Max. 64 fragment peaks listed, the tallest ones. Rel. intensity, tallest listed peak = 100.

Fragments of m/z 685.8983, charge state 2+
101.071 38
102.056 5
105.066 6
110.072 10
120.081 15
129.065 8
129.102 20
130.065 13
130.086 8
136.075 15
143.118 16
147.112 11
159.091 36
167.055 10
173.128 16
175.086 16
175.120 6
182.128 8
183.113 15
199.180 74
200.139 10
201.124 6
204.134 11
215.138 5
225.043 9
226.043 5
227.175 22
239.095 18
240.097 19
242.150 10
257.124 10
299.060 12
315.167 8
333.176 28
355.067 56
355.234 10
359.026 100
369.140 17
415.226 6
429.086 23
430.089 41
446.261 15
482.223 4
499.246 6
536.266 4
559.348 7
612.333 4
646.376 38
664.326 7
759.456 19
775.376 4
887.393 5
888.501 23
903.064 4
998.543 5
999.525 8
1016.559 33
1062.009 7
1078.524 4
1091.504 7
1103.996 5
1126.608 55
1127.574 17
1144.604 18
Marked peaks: {"a2": 199.180, "y9-H2O": 1126.608, "imm(Q)": 101.071, "y5": 646.376, "y8": 1016.559, "y2": 333.176, "y7": 888.501, "b2": 227.175, "y1-H2O": 129.102, "y6": 759.456, "y3": 446.261, "y1": 147.112, "b3": 355.234, "y2-H2O": 315.167, "y1-NH3": 130.086, "y8-NH3": 999.525, "y4": 559.348, "int(IQQE)": 499.246, "y8-H2O": 998.543, "imm(E)": 102.056, "b5": 612.333}
Match: IIQQEISLIE(cam)K
Probability correct: 0.75
Alternatives: other, 0.25

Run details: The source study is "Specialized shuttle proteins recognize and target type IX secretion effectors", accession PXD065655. Organism: Flavobacterium johnsoniae. Digestion: trypsin. The instrument used was Q Exactive Plus. Fragment m/z values are singly charged equivalents where a charge could be assigned, and as recorded otherwise.